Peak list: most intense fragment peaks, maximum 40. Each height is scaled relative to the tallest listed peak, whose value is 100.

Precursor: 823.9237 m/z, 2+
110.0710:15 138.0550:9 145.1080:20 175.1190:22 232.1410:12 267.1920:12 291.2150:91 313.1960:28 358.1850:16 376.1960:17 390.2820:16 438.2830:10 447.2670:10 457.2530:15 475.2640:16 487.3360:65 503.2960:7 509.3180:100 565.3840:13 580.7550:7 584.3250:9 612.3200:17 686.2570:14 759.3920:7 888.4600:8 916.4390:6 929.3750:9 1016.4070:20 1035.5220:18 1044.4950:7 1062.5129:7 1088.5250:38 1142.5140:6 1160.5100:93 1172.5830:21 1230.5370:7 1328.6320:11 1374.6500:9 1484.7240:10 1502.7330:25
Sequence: (itraq4)-SGSVHFYTDPVK(itraq4) plus a sodium ion in place of a proton (+21.982 Da), site not determined (fairly confident, 90%)
Observed mass: 1645.833 Da
Annotation: y1 +K(itraq4) (291.22) | y2 +V (390.28) | y3 +P (487.34) | y6 +YTD(na) (888.46) | y7 +F (1035.52) | y8 +H (1172.58) | b1 +(itraq4)-S (232.14) | b3 +GS (376.20) | b4 +V (475.26) | b5 +H (612.32) | b6 +F (759.39) | b9 +YTD(na) (1160.51) | b9^2+ (580.76) | b3-18 (358.19) | b4-18 (457.25) | b9-18 (1142.51) | a4 (447.27) | a5 (584.33) | immonium H (110.07) | intact tag (145.11)

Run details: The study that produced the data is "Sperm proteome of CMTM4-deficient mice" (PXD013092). Sample: Mus musculus. Recorded for this sample: material: sperm; itraq mix: Cmtm4 knockout and wild type. Protein cleavage by trypsin. Measurements were performed with Q Exactive as the instrument.